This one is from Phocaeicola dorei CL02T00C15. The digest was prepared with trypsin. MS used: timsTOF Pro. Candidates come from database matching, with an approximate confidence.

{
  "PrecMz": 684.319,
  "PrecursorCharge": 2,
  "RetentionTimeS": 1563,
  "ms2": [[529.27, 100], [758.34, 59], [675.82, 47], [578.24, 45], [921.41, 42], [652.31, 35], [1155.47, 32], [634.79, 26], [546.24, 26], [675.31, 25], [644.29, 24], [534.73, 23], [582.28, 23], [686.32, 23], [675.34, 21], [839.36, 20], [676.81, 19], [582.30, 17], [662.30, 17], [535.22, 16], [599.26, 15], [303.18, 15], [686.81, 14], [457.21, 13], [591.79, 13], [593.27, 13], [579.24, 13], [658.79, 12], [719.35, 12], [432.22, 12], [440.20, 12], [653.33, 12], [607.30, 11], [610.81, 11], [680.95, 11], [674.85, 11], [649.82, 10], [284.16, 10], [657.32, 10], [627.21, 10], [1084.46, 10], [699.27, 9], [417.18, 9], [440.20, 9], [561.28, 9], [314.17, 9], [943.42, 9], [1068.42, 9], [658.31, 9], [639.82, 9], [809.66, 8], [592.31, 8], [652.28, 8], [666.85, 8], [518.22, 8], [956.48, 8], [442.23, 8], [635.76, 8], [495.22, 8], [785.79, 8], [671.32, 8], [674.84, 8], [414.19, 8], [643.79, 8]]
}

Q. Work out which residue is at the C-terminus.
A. Arginine [R].

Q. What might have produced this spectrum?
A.
  VLSM(ox)YNDPEQR - very high

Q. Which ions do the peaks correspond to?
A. y2 (303.18) | y3 (432.22) | y4 (529.27) | y5 (644.29) | y6 (758.34) | y7 (921.41) | y8 (1068.42) | y8^2+ (534.73) | y9 (1155.47) | y9^2+ (578.24) | y10^2+ (634.79) | b7 (839.36) | y9-64^2+ (546.24) | parent-64^2+ (652.31) | parent-18^2+ (675.31) | parent-17^2+ (675.82)

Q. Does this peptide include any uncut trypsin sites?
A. Count: 0.

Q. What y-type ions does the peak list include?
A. y2, y3, y4, y5, y6, y7, y8, y9 and y10.

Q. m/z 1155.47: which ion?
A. m/z 1155.47 is identified as y9, representing the last 9 residues (SMYNDPEQR), charge 1+.

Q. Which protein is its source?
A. Tetratricopeptide repeat protein (FSA04_16465, A0A5C6KZZ4), residues 292 to 302 (other genes whose proteins hold it: 3).